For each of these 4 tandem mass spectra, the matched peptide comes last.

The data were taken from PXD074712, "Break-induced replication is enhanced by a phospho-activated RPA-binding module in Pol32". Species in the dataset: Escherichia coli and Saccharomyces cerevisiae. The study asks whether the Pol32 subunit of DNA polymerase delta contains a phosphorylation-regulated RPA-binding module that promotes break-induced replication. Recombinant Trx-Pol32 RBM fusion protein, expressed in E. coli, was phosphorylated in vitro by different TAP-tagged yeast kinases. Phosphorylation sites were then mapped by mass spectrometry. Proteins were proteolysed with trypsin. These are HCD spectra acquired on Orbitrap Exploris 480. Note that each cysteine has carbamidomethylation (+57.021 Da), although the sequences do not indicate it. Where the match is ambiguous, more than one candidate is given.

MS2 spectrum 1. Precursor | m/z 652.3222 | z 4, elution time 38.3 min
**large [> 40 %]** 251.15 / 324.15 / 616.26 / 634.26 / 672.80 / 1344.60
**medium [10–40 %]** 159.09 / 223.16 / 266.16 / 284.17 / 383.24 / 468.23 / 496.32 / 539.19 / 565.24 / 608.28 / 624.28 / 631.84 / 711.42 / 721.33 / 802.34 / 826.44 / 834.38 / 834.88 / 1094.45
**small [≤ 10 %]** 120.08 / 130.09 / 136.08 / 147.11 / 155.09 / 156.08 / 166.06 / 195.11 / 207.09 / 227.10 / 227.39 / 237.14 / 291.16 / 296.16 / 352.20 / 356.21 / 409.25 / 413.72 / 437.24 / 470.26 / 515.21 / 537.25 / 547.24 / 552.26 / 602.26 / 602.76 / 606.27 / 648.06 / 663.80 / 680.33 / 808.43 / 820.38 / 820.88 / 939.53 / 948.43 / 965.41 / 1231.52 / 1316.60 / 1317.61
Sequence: RNDTEWYEHLPPEIDSQLVHK
ID confidence: secure, 99%
Molecular formula: C116H172N32O37
Bonds covered: 14 of 20
Protein: Quinone-dependent D-lactate dehydrogenase (dld, P06149)
Taxon: Escherichia coli
Identified fragments:
* 130.09 = y1-NH3+
* 136.08 = immonium Y
* 147.11 = y1+
* 159.09 = immonium W
* 195.11 = int. PP
* 223.16 = int. HL-CO
* 227.10 = int. PE
* 237.14 = int. VH
* 251.15 = int. HL
* 266.16 = y2-H2O+
* 284.17 = y2+
* 324.15 = int. PPE
* 356.21 = y6++
* 383.24 = y3+
* 413.72 = y7++
* 437.24 = int. LPPE
* 470.26 = y8++
* 496.32 = y4+
* 552.26 = int. PPEID
* 616.26 = b5+
* 631.84 = y11++
* 648.06 = precursor-NH3++++
* 663.80 = b10-H2O++
* 672.80 = b10++
* 711.42 = y6+
* 721.33 = b11++
* 802.34 = b6+
* 808.43 = y7-H2O+
* 826.44 = y7+
* 834.38 = b13++
* 834.88 = b13++ isotope
* 939.53 = y8+
* 948.43 = b15++
* 965.41 = b7+
* 1094.45 = b8+
* 1231.52 = b9+
* 1316.60 = a10+
* 1317.61 = a10+ isotope
* 1344.60 = b10+

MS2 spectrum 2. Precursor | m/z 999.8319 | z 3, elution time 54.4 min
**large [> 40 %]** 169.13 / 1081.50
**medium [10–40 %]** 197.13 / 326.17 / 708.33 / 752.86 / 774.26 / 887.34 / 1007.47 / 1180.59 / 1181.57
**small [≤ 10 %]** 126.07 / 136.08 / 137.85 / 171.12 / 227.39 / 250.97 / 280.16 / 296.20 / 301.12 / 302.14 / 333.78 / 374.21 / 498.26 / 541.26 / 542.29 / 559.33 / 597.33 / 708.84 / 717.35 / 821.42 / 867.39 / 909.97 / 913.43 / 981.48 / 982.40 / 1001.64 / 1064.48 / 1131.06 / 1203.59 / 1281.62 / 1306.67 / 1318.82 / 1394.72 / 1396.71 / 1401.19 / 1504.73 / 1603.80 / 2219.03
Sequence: KTAEDYLGEPVTEAVITVPAYFNDAQR
ID confidence: probable, 90%
Molecular formula: C134H205N33O45
Bonds covered: 12 of 26
Protein: Chaperone protein DnaK (dnaK, P0A6Z0)
Taxon: Escherichia coli
Identified fragments:
* 136.08 = immonium Y
* 169.13 = int. PV-CO
* 197.13 = int. PV
* 301.12 = int. NDA
* 302.14 = int. TAE
* 326.17 = int. EPV
* 374.21 = y3+
* 498.26 = int. PVTEA
* 541.26 = y9++
* 597.33 = int. PVTEAV
* 708.33 = b6+
* 708.84 = b13-NH3++
* 717.35 = b13++
* 752.86 = b14++
* 821.42 = b7+
* 913.43 = y7+
* 1007.47 = b9+
* 1064.48 = y9-NH3+
* 1081.50 = y9+
* 1180.59 = y10+
* 1203.59 = b11+
* 1281.62 = y11+
* 1394.72 = y12+
* 1504.73 = b14+
* 1603.80 = b15+

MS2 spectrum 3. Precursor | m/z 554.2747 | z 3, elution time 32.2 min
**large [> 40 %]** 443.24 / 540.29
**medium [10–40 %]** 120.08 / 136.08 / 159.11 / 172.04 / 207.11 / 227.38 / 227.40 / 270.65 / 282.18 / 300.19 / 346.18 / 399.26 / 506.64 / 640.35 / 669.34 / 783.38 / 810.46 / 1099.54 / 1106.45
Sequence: VSLVYGQMNEPPGNR
ID confidence: secure, 99%
Molecular formula: C71H113N21O23S
Bonds covered: 7 of 14
Protein: ATP synthase subunit beta (atpD, P0ABB6)
Taxon: Escherichia coli
Identified fragments:
* 136.08 = immonium Y
* 159.11 = a2+
* 270.65 = y5++
* 282.18 = b3-H2O+
* 300.19 = b3+
* 346.18 = y3+
* 399.26 = b4+
* 443.24 = y4+
* 540.29 = y5+
* 669.34 = y6+
* 783.38 = y7+

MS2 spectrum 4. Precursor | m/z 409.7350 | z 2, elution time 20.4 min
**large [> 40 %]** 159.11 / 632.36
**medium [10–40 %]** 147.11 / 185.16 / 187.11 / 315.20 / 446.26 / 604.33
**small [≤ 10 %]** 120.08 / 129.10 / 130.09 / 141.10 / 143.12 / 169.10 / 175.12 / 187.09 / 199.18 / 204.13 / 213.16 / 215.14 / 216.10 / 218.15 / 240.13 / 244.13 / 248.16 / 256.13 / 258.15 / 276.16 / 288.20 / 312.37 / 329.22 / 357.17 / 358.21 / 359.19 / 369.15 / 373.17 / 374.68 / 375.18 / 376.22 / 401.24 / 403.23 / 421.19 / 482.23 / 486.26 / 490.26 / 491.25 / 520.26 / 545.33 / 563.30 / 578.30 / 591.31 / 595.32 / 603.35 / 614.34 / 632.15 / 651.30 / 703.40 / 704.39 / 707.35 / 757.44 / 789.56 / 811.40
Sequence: SVSVGIEK
ID confidence: probable, 85%
Molecular formula: C35H63N9O13
Bonds covered: 5 of 7
Protein: Homoserine dehydrogenase (HOM6, P31116)
Taxon: Saccharomyces cerevisiae
Identified fragments:
* 129.10 = y1-H2O+
* 130.09 = y1-NH3+
* 147.11 = y1+
* 159.11 = a2+
* 169.10 = b2-H2O+
* 187.11 = b2+
* 244.13 = int. SVG
* 256.13 = b3-H2O+
* 258.15 = y2-H2O+
* 276.16 = y2+
* 446.26 = y4+
* 545.33 = y5+
* 614.34 = y6-H2O+
* 632.36 = y6+